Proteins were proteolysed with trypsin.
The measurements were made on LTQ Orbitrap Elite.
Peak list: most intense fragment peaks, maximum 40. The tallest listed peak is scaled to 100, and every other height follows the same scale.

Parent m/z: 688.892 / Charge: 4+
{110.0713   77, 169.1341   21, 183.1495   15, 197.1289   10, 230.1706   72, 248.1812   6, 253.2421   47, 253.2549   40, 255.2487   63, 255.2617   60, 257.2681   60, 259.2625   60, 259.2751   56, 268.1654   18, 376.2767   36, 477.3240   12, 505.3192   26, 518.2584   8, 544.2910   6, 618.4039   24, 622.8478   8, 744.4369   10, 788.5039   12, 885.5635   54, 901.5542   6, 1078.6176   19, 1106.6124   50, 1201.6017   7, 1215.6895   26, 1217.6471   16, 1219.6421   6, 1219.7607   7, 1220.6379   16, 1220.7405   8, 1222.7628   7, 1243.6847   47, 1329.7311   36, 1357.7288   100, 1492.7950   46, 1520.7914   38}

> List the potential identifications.
(tmt)-EDK(tmt)FGAHNYHPLPVALEK(tmt)
Match confidence: 0.99

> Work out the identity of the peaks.
imm(H) 110.0713; tag ion 230.1706; int PVA 268.1654; y1 376.2767; y2 505.3192; y3 618.4039; y5 788.5039; y6 885.5635; a7 1215.6895; b7 1243.6847; a8 1329.7311; b8 1357.7288; a9 1492.7950; b9 1520.7914

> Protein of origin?
Ornithine aminotransferase (MGAL_10B065576, A0A8B6GMH2), residues 41 to 58; it is shared, with other genes numbering 2.